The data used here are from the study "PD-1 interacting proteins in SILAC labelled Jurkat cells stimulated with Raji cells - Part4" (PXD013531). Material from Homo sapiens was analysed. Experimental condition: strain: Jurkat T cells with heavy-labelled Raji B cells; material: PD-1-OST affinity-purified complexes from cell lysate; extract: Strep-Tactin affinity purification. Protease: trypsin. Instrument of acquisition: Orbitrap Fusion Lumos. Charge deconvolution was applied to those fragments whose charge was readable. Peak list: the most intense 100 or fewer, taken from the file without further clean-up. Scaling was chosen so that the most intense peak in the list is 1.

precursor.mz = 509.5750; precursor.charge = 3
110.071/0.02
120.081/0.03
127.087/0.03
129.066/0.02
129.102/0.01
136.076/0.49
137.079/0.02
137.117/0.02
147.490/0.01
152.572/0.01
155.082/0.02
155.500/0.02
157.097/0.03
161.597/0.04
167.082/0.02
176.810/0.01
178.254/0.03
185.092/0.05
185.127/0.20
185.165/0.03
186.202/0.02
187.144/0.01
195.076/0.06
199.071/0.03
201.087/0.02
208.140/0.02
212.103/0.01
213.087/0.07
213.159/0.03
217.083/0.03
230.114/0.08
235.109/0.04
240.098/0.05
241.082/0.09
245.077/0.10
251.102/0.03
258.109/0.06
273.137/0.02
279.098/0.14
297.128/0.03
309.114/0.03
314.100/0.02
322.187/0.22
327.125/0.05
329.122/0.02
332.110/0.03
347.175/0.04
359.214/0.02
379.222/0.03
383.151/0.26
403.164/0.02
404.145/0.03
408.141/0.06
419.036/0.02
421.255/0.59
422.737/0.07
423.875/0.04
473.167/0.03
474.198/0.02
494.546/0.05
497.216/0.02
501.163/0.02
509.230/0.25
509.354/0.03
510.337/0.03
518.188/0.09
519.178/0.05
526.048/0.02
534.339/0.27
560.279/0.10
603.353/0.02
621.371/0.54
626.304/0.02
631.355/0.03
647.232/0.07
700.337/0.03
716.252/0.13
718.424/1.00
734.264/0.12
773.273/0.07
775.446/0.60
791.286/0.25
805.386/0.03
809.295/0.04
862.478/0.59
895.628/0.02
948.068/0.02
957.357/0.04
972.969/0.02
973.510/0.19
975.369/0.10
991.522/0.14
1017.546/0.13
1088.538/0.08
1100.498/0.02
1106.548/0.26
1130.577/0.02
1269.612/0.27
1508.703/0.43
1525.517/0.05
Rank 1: QEYDESGPSIVHR[+10.0083], 99%
PTMs: a heavy SILAC label on R13
Error: -0.3 ppm
Cleavages seen: 11 of 12
Neutral mass: 1525.703 Da
Order not shown by the fragments: Q1-E2
Peak annotations: 110.071: imm. H, 127.087: int(GP-CO), 136.076: imm. Y, 137.079: imm. Y iso1, 155.082: int(GP), 157.097: int(PS-CO), 161.597: y2²⁺, 167.082: int(PS-H2O), 185.092: int(PS), 185.127: y1, 185.165: int(IV-CO), 199.071: int(ES-H2O), 213.159: int(IV), 217.083: int(ES), 230.114: a2, 240.098: b2-H2O, 241.082: b2-NH3, 245.077: int(DE), 251.102: int(YD-CO), 258.109: b2, 279.098: int(YD), 314.100: int(DES-H2O), 322.187: y2, 332.110: int(DES), 379.222: y7-H2O²⁺, 403.164: b3-H2O, 404.145: b3-NH3, 408.141: int(EYD), 421.255: y3, 422.737: y8-H2O²⁺, 423.875: y11³⁺, 518.188: b4-H2O, 519.178: b4-NH3, 534.339: y4, 621.371: y5, 626.304: y11-H2O²⁺, 647.232: b5-H2O, 718.424: y6, 734.264: b6-H2O, 775.446: y7, 791.286: b7-H2O, 809.295: b7, 862.478: y8, 973.510: y9-H2O, 975.369: b9-H2O, 991.522: y9, 1088.538: y10-H2O, 1106.548: y10, 1269.612: y11